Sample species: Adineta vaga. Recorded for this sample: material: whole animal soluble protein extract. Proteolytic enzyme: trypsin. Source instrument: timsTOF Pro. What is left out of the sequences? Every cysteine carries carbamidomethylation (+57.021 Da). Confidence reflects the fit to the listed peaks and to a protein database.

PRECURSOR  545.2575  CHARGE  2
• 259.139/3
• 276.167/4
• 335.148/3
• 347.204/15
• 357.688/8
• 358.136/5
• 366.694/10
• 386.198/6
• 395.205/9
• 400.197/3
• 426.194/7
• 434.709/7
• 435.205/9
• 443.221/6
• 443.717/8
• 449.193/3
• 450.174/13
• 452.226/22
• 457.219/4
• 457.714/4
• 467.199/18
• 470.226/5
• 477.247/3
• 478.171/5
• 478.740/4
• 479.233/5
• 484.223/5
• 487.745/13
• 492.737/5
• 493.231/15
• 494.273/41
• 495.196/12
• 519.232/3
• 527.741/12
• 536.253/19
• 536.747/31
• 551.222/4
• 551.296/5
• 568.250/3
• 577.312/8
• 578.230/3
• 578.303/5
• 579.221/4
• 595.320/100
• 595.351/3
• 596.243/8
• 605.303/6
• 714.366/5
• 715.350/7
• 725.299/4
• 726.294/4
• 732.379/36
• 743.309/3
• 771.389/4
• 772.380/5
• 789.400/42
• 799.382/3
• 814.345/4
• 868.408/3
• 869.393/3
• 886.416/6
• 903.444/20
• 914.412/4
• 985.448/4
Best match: DANGHTFATR
Posterior probability: 0.99
Mods: none | Elemental formula: C45H68N16O16 | Calculated monoisotopic mass: 1088.4999 Da | Bond coverage: 8 of 9 | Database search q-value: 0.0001 | Measured neutral mass: 1088.500 Da | Stretches of unproven order: T9-R10
Fragment annotation: 259.139 -> y2-NH3, 276.167 -> y2, 347.204 -> y3, 357.688 -> y6-H2O++, 358.136 -> b4, 366.694 -> y6++, 386.198 -> y7-H2O++, 395.205 -> y7++, 443.221 -> y8-H2O++, 443.717 -> y8-NH3++, 449.193 -> b9-H2O++, 452.226 -> y8++, 457.219 -> HTFA internal, 467.199 -> a5, 477.247 -> y4-NH3, 478.171 -> b5-NH3, 478.740 -> y9-H2O++, 479.233 -> y9-NH3++, 487.745 -> y9++, 494.273 -> y4, 495.196 -> b5, 536.253 -> p-H2O++, 536.747 -> p-NH3++, 568.250 -> a6, 577.312 -> y5-H2O, 578.230 -> b6-H2O, 579.221 -> b6-NH3, 595.320 -> y5, 596.243 -> b6, 714.366 -> y6-H2O, 715.350 -> y6-NH3, 725.299 -> b7-H2O, 732.379 -> y6, 743.309 -> b7, 771.389 -> y7-H2O, 772.380 -> y7-NH3, 789.400 -> y7, 814.345 -> b8, 886.416 -> y8-NH3, 903.444 -> y8